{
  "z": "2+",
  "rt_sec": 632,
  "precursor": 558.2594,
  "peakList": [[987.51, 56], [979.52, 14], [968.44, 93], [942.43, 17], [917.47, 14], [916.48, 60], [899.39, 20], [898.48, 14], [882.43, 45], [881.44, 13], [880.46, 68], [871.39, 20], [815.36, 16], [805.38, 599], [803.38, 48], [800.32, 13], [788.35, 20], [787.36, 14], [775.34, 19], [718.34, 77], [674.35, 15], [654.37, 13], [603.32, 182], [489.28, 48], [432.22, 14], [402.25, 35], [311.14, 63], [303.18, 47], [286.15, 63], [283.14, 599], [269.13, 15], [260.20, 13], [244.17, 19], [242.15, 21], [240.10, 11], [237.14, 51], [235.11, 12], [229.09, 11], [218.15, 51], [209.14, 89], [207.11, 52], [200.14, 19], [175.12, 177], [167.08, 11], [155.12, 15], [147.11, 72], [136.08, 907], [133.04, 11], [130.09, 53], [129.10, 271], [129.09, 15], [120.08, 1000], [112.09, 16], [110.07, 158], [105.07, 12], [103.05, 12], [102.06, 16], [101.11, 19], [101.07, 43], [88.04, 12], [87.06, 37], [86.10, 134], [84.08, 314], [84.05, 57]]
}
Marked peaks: 84.05 (immonium Q-NH3); 87.06 (immonium N); 88.04 (immonium D); 101.07 (immonium Q); 112.09 (immonium R-NH3); 120.08 (immonium F); 136.08 (immonium Y); 175.12 (y1); 283.14 (a2); 286.15 (y2-NH3); 303.18 (y2); 311.14 (b2); 402.25 (y3); 489.28 (y4); 603.32 (y5); 718.34 (y6); 788.35 (y7-NH3); 805.38 (y7); 968.44 (y8)
Best candidate: FYSDNSVQR - secure
Modified residues: none
Calculated mass: 1114.5043 Da
Mass error: -0.1 ppm
Matched intensity: 67%
Backbone bonds with an ion: 8 of 8
Species: Mus musculus

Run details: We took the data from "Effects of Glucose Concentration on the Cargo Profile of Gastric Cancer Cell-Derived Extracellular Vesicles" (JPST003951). Sample origin: Mus musculus. Sample details: strain: GAN-KP gastric cancer cells; material: extracellular vesicles from conditioned medium. The sample was digested using trypsin. The experiment used Q Exactive as its mass spectrometer.